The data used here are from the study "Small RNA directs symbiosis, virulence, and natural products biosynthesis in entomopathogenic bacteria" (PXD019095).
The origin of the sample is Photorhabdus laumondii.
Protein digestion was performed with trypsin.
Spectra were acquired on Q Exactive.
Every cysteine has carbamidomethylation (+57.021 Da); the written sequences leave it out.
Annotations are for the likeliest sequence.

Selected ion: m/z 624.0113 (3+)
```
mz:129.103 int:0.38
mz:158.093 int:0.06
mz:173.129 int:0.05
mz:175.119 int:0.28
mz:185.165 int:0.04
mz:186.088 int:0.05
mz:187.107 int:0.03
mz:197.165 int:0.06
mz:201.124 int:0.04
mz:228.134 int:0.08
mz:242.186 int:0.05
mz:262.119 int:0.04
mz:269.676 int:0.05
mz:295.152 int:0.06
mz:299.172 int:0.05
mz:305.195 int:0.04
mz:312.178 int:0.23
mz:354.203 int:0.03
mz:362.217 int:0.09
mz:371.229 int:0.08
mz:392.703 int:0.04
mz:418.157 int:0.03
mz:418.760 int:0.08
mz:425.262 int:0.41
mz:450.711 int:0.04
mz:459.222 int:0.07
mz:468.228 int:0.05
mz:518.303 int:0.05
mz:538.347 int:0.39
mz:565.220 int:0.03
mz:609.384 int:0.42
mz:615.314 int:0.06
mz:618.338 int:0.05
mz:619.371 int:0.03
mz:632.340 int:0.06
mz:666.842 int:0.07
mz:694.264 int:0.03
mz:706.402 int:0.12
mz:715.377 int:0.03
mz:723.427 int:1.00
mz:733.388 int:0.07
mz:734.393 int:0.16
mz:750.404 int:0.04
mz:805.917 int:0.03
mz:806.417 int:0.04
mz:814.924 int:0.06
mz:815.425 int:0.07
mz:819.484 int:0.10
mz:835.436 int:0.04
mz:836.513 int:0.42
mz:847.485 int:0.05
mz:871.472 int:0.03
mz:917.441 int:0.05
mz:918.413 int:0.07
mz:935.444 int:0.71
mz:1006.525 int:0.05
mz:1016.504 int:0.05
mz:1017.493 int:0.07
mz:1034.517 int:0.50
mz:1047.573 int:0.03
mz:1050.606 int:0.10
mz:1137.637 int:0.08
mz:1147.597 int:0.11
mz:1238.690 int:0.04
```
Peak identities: y1 +R (175.119), y2 +H (312.178), y3 +L (425.262), y4 +L (538.347), y4++ (269.676), y5 +A (609.384), y5++ (305.195), y6 +N (723.427), y6++ (362.217), y7 +L (836.513), y7++ (418.760), y9 +DV (1050.606), y10 +S (1137.637), y11 +T (1238.690), y13++ +FN (750.404), y14++ +E (814.924), y15++ +I (871.472), b2 +KI (242.186), b3 +E (371.229), b4 +F (518.303), b5 +N (632.340), b6 +T (733.388), b8 +SD (935.444), b8++ (468.228), b9 +V (1034.517), b10 +L (1147.597), b12++ +NA (666.842), y1-NH3 (158.093), y2-NH3 (295.152), y6-NH3 (706.402), y7-NH3 (819.484), y14-H2O++ (805.917), y14-NH3++ (806.417), b3-NH3 (354.203), b5-NH3 (615.314), b6-H2O (715.377), b8-H2O (917.441), b8-NH3 (918.413), b8-H2O++ (459.222), b9-H2O (1016.504), b9-NH3 (1017.493), a9 (1006.525), precursor-NH3+++ (618.338), NA internal (186.088), LN internal (228.134), FN internal (262.119), LNA internal (299.172), NTSD internal (418.157), y14++ M+1 (815.425)
Ranking:
1) KIEFNTSDVLNALLHR | 0.99
PTMs: none; Chemical formula: C83H136N24O25; Intensity explained: 87%; Cleavages seen: 15 of 15; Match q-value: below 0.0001